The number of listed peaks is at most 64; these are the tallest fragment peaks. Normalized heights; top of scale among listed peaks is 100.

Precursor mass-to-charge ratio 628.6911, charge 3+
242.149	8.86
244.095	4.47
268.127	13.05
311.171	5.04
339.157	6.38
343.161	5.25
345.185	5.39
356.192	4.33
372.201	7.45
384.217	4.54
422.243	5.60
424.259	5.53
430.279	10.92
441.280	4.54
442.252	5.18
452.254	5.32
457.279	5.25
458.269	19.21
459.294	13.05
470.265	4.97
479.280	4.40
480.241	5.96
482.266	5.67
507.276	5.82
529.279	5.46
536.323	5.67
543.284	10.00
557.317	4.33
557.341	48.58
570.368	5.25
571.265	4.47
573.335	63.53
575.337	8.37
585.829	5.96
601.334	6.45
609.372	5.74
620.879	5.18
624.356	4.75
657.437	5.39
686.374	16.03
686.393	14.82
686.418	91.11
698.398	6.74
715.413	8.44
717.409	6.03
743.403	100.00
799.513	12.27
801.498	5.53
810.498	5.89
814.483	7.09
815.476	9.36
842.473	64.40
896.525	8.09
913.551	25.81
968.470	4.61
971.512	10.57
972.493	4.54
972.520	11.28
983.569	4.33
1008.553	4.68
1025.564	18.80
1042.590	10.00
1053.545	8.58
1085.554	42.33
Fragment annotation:
- y4, 459.29
- y5, 573.34
- y6, 686.42
- y7, 799.51
- y8, 913.55
- y8++, 457.28
- y9, 1042.59
- b3, 345.19
- b4, 458.27
- b5, 557.34
- b6, 686.37
- b7, 743.40
- b7++, 372.20
- b8, 842.47
- b9, 971.51
- b10, 1085.55
- b10++, 543.28
- y4-H2O, 441.28
- y8-NH3, 896.53
- y9-NH3, 1025.56
- a4, 430.28
- a7, 715.41
- a8, 814.48
- internal LQ, 242.15
- internal EN, 244.10
- internal VEN, 343.16
- internal NLQ, 356.19
- b9 M+1, 972.52
Best match: RTSLVEGVENILNLQAK
How sure: 0.99
Modified residues: none
Molecular formula: C81H142N24O27
Mass error: +2.0 ppm
Bond coverage: 11 of 16
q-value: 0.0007
Protein match: Ferritin (SAMN05444388_109126, A0A1M5S586)
Organism: Flavobacterium johnsoniae
Observed mass: 1883.051 Da
Specificity: one end was not made by the enzyme

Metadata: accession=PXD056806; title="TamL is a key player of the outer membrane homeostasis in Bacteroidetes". Source species: Flavobacterium johnsoniae. Sample conditions: medium: CYE medium. The sample was digested using trypsin. Acquisition instrument: timsTOF Pro.